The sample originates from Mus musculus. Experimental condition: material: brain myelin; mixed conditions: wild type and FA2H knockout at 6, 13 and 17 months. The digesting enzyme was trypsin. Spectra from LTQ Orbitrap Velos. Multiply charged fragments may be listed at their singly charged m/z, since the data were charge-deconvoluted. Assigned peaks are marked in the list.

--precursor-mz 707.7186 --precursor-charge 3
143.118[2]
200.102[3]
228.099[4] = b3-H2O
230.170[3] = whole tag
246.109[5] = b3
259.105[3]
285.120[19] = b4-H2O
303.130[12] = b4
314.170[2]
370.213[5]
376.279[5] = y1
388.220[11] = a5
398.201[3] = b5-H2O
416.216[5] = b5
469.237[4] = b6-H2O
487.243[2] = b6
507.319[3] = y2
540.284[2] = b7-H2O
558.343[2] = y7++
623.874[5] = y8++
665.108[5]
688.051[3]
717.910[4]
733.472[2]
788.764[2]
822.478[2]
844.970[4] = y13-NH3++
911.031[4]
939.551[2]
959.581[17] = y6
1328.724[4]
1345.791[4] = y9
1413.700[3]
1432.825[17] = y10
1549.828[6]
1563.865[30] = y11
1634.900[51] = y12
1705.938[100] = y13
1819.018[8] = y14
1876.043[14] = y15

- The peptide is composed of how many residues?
  18 residues long.

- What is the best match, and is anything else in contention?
  SGTGIAAMSVMRPELIMK(tmt)
Confidence: confident, 99%

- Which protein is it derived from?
  V-type proton ATPase 16 kDa proteolipid subunit c (Atp6v0c, P63082), residues 37 to 54.

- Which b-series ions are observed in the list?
  b3, b4, b5 and b6.